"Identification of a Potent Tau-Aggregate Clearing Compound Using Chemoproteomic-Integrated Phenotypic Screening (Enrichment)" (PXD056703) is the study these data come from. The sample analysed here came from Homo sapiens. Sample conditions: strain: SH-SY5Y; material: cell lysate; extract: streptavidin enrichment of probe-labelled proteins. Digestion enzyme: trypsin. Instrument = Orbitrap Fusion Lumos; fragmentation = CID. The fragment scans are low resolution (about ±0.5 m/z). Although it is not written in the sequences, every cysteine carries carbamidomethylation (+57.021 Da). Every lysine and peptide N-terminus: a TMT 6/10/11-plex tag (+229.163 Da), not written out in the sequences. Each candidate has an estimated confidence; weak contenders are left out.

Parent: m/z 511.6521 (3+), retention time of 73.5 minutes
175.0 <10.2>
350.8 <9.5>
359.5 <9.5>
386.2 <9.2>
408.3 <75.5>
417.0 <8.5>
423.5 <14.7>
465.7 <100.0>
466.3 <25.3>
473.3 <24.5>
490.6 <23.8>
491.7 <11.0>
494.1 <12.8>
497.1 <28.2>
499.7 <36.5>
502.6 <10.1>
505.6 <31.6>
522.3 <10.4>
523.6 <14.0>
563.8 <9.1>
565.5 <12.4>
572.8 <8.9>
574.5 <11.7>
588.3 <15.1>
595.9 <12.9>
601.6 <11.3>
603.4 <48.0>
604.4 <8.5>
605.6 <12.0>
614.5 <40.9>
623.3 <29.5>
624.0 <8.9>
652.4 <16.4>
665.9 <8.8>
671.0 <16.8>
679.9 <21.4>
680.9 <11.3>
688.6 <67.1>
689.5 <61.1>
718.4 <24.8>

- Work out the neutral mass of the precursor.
  M = (m/z − 1.00728) × 3 = 1531.934 Da.

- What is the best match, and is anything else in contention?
  IKDDLTTIR
Chance of being right: 99%

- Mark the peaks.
  175.0 is y1, 350.8 is b2++ or y6-H2O++, 408.3 is b3++, 465.7 is b4++, 505.6 is precursor-H2O+++, 522.3 is b5++, 572.8 is b6++, 595.9 is y8++, 603.4 is y5, 604.4 is y5 isotope, 614.5 is b7-H2O++, 623.3 is b7++, 671.0 is b8-H2O++, 679.9 is b8++, 718.4 is y6

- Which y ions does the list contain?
  y1, y5, y6 and y8.

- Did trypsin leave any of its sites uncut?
  1 skipped, after K2.

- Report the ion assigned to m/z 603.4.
  The peak at m/z 603.4 is y5: the last 5 residues (LTTIR), charge 1+.

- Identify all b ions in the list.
  b3, b4, b5, b6, b7 and b8.